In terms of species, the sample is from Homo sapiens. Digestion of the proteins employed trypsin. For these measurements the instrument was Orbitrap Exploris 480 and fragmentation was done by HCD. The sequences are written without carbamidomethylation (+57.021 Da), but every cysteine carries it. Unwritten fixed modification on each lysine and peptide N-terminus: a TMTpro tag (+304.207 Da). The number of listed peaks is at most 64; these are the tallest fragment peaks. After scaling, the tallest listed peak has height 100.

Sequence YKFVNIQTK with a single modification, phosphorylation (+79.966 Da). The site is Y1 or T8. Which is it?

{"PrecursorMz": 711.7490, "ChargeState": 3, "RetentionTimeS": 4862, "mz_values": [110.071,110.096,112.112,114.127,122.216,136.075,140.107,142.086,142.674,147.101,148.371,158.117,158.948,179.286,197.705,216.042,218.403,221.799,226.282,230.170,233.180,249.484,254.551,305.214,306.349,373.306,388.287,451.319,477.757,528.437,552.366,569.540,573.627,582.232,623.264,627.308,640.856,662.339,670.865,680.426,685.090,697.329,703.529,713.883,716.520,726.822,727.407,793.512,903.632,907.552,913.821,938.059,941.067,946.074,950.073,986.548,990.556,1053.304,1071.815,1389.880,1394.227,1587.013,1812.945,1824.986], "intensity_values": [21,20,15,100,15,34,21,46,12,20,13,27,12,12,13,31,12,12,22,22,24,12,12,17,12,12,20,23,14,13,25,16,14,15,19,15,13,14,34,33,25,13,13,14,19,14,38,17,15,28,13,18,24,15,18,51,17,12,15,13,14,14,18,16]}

The ion evidence from b5^2 at 670.865, y3 at 680.426 and b6^2 at 727.407 matches a modified Y1 and not a modification on T8. The location is Y1: Y(ph)KFVNIQTK.

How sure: near certain
Peaks accounted for:
727.407,b6^2
670.865,b5^2
136.075,Y immonium
680.426,y3
216.042,Y(ph) immonium
907.552,y5
552.366,y2
451.319,y1
793.512,y4
305.214,tag ion